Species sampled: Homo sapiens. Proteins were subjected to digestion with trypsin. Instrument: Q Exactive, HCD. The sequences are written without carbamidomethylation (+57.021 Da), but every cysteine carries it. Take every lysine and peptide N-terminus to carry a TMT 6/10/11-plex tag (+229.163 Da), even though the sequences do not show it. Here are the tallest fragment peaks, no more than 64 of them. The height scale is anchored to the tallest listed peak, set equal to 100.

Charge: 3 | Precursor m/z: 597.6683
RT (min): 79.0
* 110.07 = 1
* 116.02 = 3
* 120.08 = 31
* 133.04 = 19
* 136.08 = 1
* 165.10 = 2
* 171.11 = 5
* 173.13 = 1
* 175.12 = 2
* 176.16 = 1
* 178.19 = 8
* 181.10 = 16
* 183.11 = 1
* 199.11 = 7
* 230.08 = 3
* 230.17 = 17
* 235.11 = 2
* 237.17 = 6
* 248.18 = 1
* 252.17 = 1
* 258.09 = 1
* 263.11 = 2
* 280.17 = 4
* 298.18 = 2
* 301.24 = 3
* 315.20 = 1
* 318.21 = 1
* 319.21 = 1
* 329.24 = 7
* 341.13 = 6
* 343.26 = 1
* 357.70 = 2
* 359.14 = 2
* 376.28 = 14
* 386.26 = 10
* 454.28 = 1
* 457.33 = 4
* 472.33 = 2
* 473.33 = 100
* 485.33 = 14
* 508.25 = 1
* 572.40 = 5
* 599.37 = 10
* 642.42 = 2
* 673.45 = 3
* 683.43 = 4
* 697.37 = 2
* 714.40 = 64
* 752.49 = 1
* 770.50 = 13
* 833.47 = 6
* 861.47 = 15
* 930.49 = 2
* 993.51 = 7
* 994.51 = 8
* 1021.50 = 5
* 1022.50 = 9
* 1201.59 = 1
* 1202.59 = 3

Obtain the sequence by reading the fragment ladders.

Neutral precursor mass: 1789.983 Da, from m/z 597.6683 at charge 3+.

y series (read from the C-terminus; start 19.018, water plus a proton):
y1 376.28: +357.26 = K(+229.16)
y2 473.33: +97.05 = P
y3 572.40: +99.07 = V
y4 673.45: +101.05 = T
y5 770.50: +97.05 = P
Taking the last y ion from MH+ leaves 1020.49 = residues left unassigned

In the b series, reading runs from the N-terminus and begins at a proton (1.007):
b1 329.24: +328.23 = V with the terminal +229.16
b2 386.26: +57.02 = G
b3 485.33: +99.07 = V
b4 599.37: +114.04 = N
b5 714.40: +115.03 = D
b6 861.47: +147.07 = F
b7 1021.50: +160.03 = C(+57.02)

This spectrum was matched to VGVNDFCPTVPK, which has a computed mass of 1789.980 Da.

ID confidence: very high, 99%
Marked peaks:
473.33: y2
714.40: b5
120.08: immonium F
133.04: immonium C(cam)
230.17: intact tag
181.10: int(PT-H2O)
861.47: b6
376.28: y1
485.33: b3
770.50: y5
599.37: b4
386.26: b2
994.51: a7 13C
329.24: b1
199.11: int(PT)
993.51: a7
833.47: a6
237.17: y2++
341.13: int(CPT-H2O)
572.40: y3
1021.50: b7
171.11: int(PT-CO)
280.17: int(PTV-H2O)
457.33: a3
301.24: a1
673.45: y4
230.08: int(ND)
359.14: int(CPT)
298.18: int(PTV)
697.37: b5-NH3
752.49: y5-H2O
1201.59: b9-H2O
258.09: int(CP)